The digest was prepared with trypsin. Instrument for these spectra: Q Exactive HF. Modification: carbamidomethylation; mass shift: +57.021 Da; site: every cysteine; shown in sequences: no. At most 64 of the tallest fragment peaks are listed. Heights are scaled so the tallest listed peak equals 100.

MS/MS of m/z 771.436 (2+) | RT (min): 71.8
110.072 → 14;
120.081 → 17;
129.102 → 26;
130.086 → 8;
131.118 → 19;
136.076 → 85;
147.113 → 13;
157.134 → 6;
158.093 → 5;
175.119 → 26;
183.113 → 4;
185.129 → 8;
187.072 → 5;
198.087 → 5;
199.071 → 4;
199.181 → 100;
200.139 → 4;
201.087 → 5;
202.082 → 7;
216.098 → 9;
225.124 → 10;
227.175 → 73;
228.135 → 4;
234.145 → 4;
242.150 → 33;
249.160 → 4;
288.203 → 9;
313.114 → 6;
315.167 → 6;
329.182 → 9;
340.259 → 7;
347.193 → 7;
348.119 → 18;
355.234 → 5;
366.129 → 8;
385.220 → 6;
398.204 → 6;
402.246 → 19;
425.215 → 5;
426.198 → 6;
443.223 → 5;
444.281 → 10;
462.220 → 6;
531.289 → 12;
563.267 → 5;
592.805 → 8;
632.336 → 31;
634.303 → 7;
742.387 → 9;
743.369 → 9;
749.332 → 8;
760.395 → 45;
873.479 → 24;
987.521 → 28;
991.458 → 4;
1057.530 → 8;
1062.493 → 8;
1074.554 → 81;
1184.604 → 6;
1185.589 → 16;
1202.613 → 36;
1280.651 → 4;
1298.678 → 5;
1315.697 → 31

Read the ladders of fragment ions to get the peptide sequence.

The precursor has m/z 771.436 and charge 2+, which gives a neutral mass of 1540.857 Da.

y ladder (C-terminus first), start = water + proton (19.018):
y1 175.119: +156.101 = R
y2 288.203: +113.084 = L/I
y3 402.246: +114.043 = N
y4 531.289: +129.043 = E
y5 632.336: +101.047 = T
y6 760.395: +128.059 = Q
y7 873.479: +113.084 = L/I
y8 987.521: +114.042 = N
y9 1074.554: +87.033 = S
y10 1202.613: +128.059 = Q
y11 1315.697: +113.084 = L/I
The gap from the last y ion to the whole peptide (MH+) is 226.17, which corresponds to perhaps L/I + L/I

b ions, from the N-terminus, starting at a proton (1.007):
b2 227.175: +226.168 = perhaps L/I + L/I
b3 340.259: +113.084 = L/I

From these steps alone: {226.168}LQSNLQTENLR. L stands for leucine or isoleucine, which have the same mass.

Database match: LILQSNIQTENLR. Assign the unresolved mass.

226.168 Da is LI, whose residues add up to 226.168.
Total: 1540.857 Da calculated, 1540.857 Da from the precursor.

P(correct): 99%
Peaks accounted for: 199.18 [a2], 1074.55 [y9], 227.18 [b2], 760.40 [y6], 1202.61 [y10], 242.15 [internal-LQ], 1315.70 [y11], 632.34 [y5], 987.52 [y8], 175.12 [y1], 873.48 [y7], 402.25 [y3], 1185.59 [y10-NH3], 531.29 [y4], 329.18 [internal-LQS], 742.39 [y6-H2O], 743.37 [y6-NH3], 216.10 [internal-QS], 288.20 [y2], 1057.53 [y9-NH3], 592.81 [y10-H2O(2+)], 202.08 [internal-SN], 340.26 [b3], 385.22 [y3-NH3], 1184.60 [y10-H2O], 315.17 [internal-SNI], 443.22 [internal-LQSN], 1298.68 [y11-NH3], 355.23 [internal-ILQ], 198.09 [internal-QS-H2O], 158.09 [y1-NH3], 228.14 [internal-NI], 200.14 [internal-NI-CO]